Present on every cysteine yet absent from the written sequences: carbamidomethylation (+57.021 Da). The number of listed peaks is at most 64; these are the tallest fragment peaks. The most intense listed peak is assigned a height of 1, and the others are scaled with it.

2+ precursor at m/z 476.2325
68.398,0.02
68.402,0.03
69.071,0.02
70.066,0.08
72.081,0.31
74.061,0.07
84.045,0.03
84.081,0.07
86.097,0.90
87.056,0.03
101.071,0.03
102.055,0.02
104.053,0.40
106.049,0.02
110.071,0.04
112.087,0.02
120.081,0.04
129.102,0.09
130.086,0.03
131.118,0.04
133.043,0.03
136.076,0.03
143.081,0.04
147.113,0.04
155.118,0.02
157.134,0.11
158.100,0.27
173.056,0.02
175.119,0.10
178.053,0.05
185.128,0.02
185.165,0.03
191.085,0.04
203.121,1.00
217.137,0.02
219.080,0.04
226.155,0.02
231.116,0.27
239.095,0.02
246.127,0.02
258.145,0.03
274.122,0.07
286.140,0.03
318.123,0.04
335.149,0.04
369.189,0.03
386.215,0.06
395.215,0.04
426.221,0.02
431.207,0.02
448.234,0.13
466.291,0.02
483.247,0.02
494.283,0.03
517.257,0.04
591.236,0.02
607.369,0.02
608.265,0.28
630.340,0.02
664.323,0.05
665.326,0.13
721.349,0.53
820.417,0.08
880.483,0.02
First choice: MVLCLCR
Probability: 99%
Also possible: nothing close
Elemental formula: C38H70N12O10S3; Precursor mass error: +0.5 ppm; Explained intensity: 68%
Identified fragments: 72.08 (Imm-V), 86.10 (Imm-L/I), 104.05 (Imm-M), 112.09 (Imm-R-NH3), 133.04 (Imm-C(cam)), 175.12 (y1), 203.12 (a2), 231.12 (b2), 246.13 (internal LC-CO), 274.12 (internal LC), 318.12 (y2-NH3), 335.15 (y2), 431.21 (y3-NH3), 448.23 (y3), 591.24 (y4-NH3), 608.27 (y4), 721.35 (y5), 820.42 (y6)

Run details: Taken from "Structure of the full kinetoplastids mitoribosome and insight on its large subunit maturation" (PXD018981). Species listed for the study: Leishmania tarentolae and Trypanosoma cruzi cruzi. Cryo-EM study of mitoribosomes purified from the kinetoplastid parasites Leishmania tarentolae and Trypanosoma cruzi. Proteomics of the purified mitoribosome samples identifies their protein composition. The two species are analysed separately, without a treatment comparison. Instrument | Q Exactive.